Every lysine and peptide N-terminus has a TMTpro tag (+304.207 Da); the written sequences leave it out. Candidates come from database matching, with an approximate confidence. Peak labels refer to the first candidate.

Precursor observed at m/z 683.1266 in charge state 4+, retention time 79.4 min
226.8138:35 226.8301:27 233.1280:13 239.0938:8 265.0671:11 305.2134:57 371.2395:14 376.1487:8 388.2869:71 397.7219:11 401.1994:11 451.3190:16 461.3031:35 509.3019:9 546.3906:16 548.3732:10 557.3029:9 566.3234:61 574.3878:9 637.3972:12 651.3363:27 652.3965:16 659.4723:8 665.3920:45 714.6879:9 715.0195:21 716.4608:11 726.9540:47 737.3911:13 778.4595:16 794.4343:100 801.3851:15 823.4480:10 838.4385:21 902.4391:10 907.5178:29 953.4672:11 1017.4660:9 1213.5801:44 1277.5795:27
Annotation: whole tag 305.21; y3 371.24; internal PYD 376.15; y7^2+ 401.20; b2 509.30; internal LK 546.39; y5 557.30; b3 566.32; a4 637.40; internal LLK 659.47; b4 665.39; b8^2+ 726.95; y7-CH4SO 737.39; b5 794.43; y7 801.39; y8-CH4SO 838.44; y8 902.44; b6 907.52; y9-CH4SO 953.47; y9 1017.47; y11-CH4SO 1213.58; y11 1277.58
Possible identities:
1. GFGVELLKPYDTPM[Oxidation]GEPVR [0.99]
Monoisotopic mass: 2728.4755 Da; Precursor error: +0.6 ppm; Intensity explained: 62%; Cleavages seen: 11 of 18; Protein match: Putative solute-binding periplasmic protein of ABC transport (ssuA, Q6MJM3); Residues whose order the peaks leave open: G1-F2, L7-K8, P9-Y10, P13-M14, G15-E16, P17-R19

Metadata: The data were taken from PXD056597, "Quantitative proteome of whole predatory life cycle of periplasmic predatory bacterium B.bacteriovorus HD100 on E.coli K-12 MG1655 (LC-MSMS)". Sample species: Bdellovibrio bacteriovorus HD100. Sample details: strain: HD100 and K-12 MG1655; material: cell pellet; genotype: wild type; medium: Ca/HEPES buffer. Enzyme: trypsin. The spectra were recorded on Orbitrap Fusion Lumos.